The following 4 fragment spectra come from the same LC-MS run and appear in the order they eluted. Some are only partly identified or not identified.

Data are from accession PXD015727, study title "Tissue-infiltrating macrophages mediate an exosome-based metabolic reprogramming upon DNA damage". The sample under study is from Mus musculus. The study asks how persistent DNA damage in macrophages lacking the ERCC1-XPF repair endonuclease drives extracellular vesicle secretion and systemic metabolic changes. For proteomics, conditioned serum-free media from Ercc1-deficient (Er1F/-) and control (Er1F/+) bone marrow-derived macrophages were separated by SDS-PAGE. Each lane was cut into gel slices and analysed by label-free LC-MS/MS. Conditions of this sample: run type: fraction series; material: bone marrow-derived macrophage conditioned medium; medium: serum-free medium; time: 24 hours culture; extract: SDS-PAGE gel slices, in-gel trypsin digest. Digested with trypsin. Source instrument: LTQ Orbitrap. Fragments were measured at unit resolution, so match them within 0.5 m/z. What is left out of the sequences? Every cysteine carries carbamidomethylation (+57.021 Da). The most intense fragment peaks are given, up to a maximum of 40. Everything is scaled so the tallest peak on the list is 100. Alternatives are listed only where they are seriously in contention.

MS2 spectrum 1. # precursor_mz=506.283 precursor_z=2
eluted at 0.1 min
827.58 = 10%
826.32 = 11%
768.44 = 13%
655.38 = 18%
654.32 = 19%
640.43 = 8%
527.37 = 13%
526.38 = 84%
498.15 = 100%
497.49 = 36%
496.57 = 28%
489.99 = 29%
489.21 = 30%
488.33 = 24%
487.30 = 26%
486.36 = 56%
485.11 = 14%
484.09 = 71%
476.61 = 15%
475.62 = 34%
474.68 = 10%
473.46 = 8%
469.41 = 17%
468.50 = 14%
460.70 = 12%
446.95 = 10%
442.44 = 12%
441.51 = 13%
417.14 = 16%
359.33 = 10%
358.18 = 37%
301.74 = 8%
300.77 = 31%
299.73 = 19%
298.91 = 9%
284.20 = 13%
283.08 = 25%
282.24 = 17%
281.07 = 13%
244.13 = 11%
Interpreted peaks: 244.13 y2 +PK, 469.41 y5 +PAG, 526.38 y6 +G, 486.36 b6, 640.43 b8 +GP, 768.44 b10 +AG, 497.49 precursor-H2O 2+, 498.15 precursor-NH3 2+, 527.37 y6 13C
Proposed sequence: GAKGATGPAGPK (0.99)
Elemental formula: C43H74N14O14
Backbone bonds with an ion: 4 of 11

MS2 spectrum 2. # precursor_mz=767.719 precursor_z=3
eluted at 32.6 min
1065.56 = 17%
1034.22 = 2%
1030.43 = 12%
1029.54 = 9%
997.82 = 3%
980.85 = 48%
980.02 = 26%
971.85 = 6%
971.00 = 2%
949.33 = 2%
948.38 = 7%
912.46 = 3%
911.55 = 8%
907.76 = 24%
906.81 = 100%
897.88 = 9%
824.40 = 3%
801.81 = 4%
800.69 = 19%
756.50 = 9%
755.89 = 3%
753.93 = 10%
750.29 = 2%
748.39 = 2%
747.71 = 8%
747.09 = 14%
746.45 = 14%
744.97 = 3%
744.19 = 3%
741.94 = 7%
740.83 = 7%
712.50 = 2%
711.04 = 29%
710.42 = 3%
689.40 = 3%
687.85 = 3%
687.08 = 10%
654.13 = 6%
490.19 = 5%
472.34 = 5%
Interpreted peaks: 824.40 y7, 911.55 y8 +S, 800.69 y14 2+, 906.81 y16 2+ +PD, 980.02 y17 2+ +M[Oxidation], 1029.54 y18 2+ +V, 490.19 b5, 687.08 b13-H2O 2+ or y18 3+, 897.88 y16-NH3 2+ or y16-H2O 2+, 912.46 y8 13C
Proposed sequence: ATAVM[Oxidation]PDGQFKDISLSEYKGK (0.90)
Elemental formula: C101H161N25O34S
Backbone bonds with an ion: 6 of 20

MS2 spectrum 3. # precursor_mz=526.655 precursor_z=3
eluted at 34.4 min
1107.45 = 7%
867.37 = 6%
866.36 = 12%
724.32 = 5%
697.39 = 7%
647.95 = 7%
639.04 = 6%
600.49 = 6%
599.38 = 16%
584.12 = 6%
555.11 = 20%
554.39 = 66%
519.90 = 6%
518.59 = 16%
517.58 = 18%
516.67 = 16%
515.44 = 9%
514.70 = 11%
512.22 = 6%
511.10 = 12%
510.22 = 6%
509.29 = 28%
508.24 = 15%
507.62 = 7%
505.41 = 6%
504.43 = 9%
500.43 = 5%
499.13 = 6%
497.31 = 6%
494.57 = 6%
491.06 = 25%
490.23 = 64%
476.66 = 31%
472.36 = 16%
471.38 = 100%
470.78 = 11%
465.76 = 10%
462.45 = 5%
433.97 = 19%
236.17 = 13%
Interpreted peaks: 471.38 y4, 236.17 y4 2+, 599.38 y5 +Q, 647.95 y11 2+, 697.39 y12 2+ +V, 866.36 b8, 433.97 b8 2+, 490.23 b9 2+ +L, 1107.45 b10 +Q, 554.39 b10 2+, 508.24 b5-NH3, 472.36 y4 13C, 600.49 y5 13C, 867.37 b8 13C
Proposed sequence: AIVQLVNKLQPQAR (0.90)
Elemental formula: C70H124N22O19
Backbone bonds with an ion: 5 of 13

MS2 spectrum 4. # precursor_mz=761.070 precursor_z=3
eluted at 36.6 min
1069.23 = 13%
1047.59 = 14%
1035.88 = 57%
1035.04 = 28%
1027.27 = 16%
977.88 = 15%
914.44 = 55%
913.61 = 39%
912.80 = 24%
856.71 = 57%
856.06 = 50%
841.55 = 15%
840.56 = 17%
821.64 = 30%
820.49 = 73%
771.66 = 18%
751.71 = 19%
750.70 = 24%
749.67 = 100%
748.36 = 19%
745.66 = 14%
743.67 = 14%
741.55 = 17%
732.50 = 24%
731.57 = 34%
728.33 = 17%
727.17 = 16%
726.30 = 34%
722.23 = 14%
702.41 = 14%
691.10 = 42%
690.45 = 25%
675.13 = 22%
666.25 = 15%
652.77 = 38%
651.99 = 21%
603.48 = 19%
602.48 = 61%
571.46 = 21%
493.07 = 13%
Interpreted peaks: 731.57 y13 2+, 691.10 b6, 820.49 b7 +E, 821.64 b7 13C
Proposed sequence: KSHNSHEVEENGSVFVKLLK (0.60); else anything else (0.40)